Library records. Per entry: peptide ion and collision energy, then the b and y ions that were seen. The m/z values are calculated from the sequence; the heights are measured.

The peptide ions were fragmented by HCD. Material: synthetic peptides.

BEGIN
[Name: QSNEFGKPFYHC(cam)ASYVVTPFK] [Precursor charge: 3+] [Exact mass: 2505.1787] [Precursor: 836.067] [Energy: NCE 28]
|m/e|int|label|
|---|---|---|
|147.113|28|y1|
|216.098|20|b2|
|294.181|17|y2|
|391.234|100|y3|
|459.183|12|b4|
|492.282|38|y4|
|591.350|14|y5|
|654.824|23|y11 2+|
|736.356|9|y12 2+|
|783.843|8|b13 2+|
|853.482|13|y7|
|858.416|66|y14 2+|
|908.891|9|b15 2+|
|940.514|20|y8|
|950.974|26|y16 2+|
|958.425|10|b16 2+|
|1011.551|26|y9|
|1024.509|34|y17 2+|
|1146.051|10|y19 2+|
|1171.582|37|y10|
|1180.544|10|b20 2+|
|1189.567|15|y20 2+|
|1308.641|15|y11|
|1715.825|9|y14|
END

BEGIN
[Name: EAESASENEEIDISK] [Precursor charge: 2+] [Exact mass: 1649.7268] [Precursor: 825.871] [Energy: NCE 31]
|m/e|int|label|
|---|---|---|
|147.113|14|y1|
|201.087|50|b2|
|234.145|58|y2|
|330.130|19|b3|
|347.229|26|y3|
|417.162|7|b4|
|462.256|66|y4|
|488.199|5|b5|
|575.340|32|y5|
|704.383|26|y6|
|818.316|3|b8|
|833.425|20|y7|
|947.468|44|y8|
|1076.511|29|y9|
|1163.543|100|y10|
|1234.580|35|y11|
|1321.612|41|y12|
|1450.654|9|y13|
END

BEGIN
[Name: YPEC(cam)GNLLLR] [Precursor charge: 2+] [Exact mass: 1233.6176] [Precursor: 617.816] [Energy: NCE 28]
|m/e|int|label|
|---|---|---|
|175.119|6|y1|
|261.123|9|b2|
|288.203|4|y2|
|390.166|6|b3|
|401.287|4|y3|
|423.237|1|y7 2+|
|487.758|2|y8 2+|
|514.371|2|y4|
|536.284|100|y9 2+|
|550.197|2|b4|
|628.414|2|y5|
|685.436|9|y6|
|845.466|15|y7|
|974.509|15|y8|
|1071.562|5|y9|
END

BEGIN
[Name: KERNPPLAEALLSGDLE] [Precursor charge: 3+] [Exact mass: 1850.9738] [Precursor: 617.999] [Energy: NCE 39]
|m/e|int|label|
|---|---|---|
|148.060|78|y1|
|258.145|3|b2|
|261.145|23|y2|
|313.174|4|b5 2+|
|361.701|3|b6 2+|
|414.246|4|b3|
|418.243|8|b7 2+|
|453.761|15|b8 2+|
|518.283|36|b9 2+|
|528.289|9|b4|
|553.801|100|b10 2+|
|610.343|48|b11 2+|
|625.342|4|b5|
|666.885|9|b12 2+|
|710.401|4|b13 2+|
|722.394|3|b6|
|796.426|8|b15 2+|
|835.478|10|b7|
|906.516|11|b8|
|1035.558|9|b9|
|1106.595|17|b10|
|1219.679|7|b11|
END

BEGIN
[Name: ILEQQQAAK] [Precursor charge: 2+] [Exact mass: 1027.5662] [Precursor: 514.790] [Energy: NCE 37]
|m/e|int|label|
|---|---|---|
|147.113|16|y1|
|218.150|17|y2|
|227.175|41|b2|
|289.187|26|y3|
|337.185|2|y6 2+|
|356.218|4|b3|
|417.246|26|y4|
|458.248|1|y8 2+|
|484.277|1|b4|
|545.304|24|y5|
|612.335|1|b5|
|673.363|35|y6|
|802.405|100|y7|
|915.489|42|y8|
END

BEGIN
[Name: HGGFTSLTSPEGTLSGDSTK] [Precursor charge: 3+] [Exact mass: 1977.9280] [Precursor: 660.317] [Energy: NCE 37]
|m/e|int|label|
|---|---|---|
|147.113|40|y1|
|195.088|18|b2|
|252.109|15|b3|
|399.178|26|b4|
|500.225|21|b5|
|587.257|100|b6|
|594.273|36|y6|
|700.341|47|b7|
|801.389|21|b8|
|865.426|16|y9|
|994.469|15|y10|
|1091.521|15|y11|
END

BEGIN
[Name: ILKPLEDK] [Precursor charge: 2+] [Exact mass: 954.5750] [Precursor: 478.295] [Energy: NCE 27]
|m/e|int|label|
|---|---|---|
|147.113|6|y1|
|227.175|21|b2|
|262.140|17|y2|
|301.163|1|y5 2+|
|355.270|2|b3|
|365.211|31|y6 2+|
|391.182|4|y3|
|405.242|1|b7 2+|
|421.753|14|y7 2+|
|452.323|1|b4|
|504.266|3|y4|
|565.407|1|b5|
|601.319|100|y5|
|694.450|6|b6|
|729.414|65|y6|
|809.477|3|b7|
|842.498|19|y7|
END

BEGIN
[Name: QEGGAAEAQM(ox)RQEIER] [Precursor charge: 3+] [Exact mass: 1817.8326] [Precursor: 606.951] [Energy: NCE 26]
|m/e|int|label|
|---|---|---|
|175.119|4|y1|
|258.108|14|b2|
|315.130|1|b3|
|372.151|1|b4|
|415.728|2|y6 2+|
|417.246|3|y3|
|489.245|6|y7 2+|
|546.288|1|y4|
|553.275|10|y8 2+|
|588.793|48|y9 2+|
|653.314|64|y10 2+|
|674.347|1|y5|
|688.833|100|y11 2+|
|724.352|24|y12 2+|
|752.862|14|y13 2+|
|781.373|88|y14 2+|
|845.894|9|y15 2+|
END

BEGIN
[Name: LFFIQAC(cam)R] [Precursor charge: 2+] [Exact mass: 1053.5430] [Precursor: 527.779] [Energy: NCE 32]
|m/e|int|label|
|---|---|---|
|175.119|17|y1|
|261.160|53|b2|
|267.626|1|y4 2+|
|324.168|2|y5 2+|
|335.150|4|y2|
|397.703|2|y6 2+|
|406.187|19|y3|
|408.228|13|b3|
|471.237|1|y7 2+|
|521.312|1|b4|
|534.245|58|y4|
|647.329|43|y5|
|794.398|100|y6|
|941.466|14|y7|
END